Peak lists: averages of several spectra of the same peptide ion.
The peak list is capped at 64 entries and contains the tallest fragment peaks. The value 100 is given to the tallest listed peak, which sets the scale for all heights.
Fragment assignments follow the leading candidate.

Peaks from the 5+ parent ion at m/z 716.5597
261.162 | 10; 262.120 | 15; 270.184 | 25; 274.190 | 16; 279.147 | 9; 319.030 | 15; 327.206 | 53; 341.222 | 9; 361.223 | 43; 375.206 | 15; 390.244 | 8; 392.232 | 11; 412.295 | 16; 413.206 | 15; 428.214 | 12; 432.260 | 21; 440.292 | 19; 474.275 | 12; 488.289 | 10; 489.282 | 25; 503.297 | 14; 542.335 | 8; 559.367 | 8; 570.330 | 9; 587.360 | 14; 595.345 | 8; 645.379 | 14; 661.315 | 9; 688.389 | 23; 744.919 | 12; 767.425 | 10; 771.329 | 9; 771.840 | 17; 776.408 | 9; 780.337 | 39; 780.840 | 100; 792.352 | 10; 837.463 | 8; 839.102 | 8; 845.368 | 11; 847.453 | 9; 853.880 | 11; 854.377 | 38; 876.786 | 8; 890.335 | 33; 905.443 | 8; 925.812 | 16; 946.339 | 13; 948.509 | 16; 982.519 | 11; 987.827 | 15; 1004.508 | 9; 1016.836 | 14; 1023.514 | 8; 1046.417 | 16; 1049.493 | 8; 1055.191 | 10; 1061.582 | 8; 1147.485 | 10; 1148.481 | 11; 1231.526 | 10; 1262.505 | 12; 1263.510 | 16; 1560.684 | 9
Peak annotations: {"y3 +ERK": 432.26, "y4 +G": 489.28, "y6 +GV": 645.38, "y7 +M": 776.41, "y8 +A": 847.45, "y9 +T": 948.51, "y10 +L": 1061.58, "y11++ +K": 595.35, "y13++ +AD": 688.39, "y14++ +I": 744.92, "y16++ +NA": 837.46, "y25+++": 876.79, "y26+++ +F": 925.81, "y28+++ +GE": 987.83, "y29+++ +S": 1016.84, "b3 +GVL": 270.18, "y5-H2O": 570.33, "internal LFN": 375.21, "internal VLFN": 474.28}
Sequences that fit: {"GVLFNSGEFNGLDHEAAFNAIADKLTAMGVGERK": "very likely, 90%"}
Monoisotopic mass: 3577.7624 Da; Cleavages seen: 16 of 33; Source protein: Leucine--tRNA ligase (leuS, P07813); Residues: 379-412; Organism: Escherichia coli; Stretches of unproven order: G1-L3, F4-N5, G7-E8, N10-F18, N19-A20, A22-D23, G29-V30, E32-K34

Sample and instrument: Source organism: Escherichia coli. These are HCD spectra.